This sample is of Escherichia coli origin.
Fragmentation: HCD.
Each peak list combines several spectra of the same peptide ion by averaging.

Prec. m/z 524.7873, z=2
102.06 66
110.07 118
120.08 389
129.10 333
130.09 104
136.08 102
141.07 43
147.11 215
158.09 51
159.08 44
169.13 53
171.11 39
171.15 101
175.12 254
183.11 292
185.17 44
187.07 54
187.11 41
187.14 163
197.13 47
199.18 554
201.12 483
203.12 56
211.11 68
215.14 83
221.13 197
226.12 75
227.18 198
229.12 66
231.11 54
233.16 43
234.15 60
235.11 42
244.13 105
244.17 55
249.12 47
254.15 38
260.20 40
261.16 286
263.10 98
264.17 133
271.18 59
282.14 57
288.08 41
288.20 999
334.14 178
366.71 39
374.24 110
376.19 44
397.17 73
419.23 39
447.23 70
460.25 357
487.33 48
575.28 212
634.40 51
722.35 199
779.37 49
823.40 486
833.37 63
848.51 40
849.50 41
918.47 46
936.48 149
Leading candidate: EVADFLINK
Confidence in the match: 99%
Mods: none; Formula: C48H77N11O15; Monoisotopic mass: 1047.5601 Da; Share of listed intensity explained: 32%; Species: Escherichia coli; Order not shown by the fragments: E1-V2, A3-D4
Fragment matches:
102.06 66 a1
110.07 118 ?
120.08 389 imm F
129.10 333 y1-H2O
130.09 104 y1-NH3
136.08 102 ?
141.07 43 ?
147.11 215 y1
158.09 51 ?
159.08 44 ?
169.13 53 ?
171.11 39 ?
171.15 101 ?
175.12 254 ?
183.11 292 ?
185.17 44 ?
187.07 54 ?
187.11 41 ?
187.14 163 ?
197.13 47 ?
199.18 554 ?
201.12 483 a2
203.12 56 ?
211.11 68 b2-H2O
215.14 83 ?
221.13 197 ?
226.12 75 ?
227.18 198 ?
229.12 66 b2
231.11 54 ?
233.16 43 ?
234.15 60 ?
235.11 42 ?
244.13 105 y2-NH3
244.17 55 y4++
249.12 47 ?
254.15 38 ?
260.20 40 ?
261.16 286 y2
263.10 98 ?
264.17 133 ?
271.18 59 ?
282.14 57 b3-H2O
288.08 41 ?
288.20 999 ?
334.14 178 internal ADF
366.71 39 ?
374.24 110 y3
376.19 44 internal DFL
397.17 73 b4-H2O
419.23 39 ?
447.23 70 internal ADFL
460.25 357 ?
487.33 48 y4
575.28 212 ?
634.40 51 y5
722.35 199 ?
779.37 49 ?
823.40 486 ?
833.37 63 ?
848.51 40 ?
849.50 41 ?
918.47 46 ?
936.48 149 ?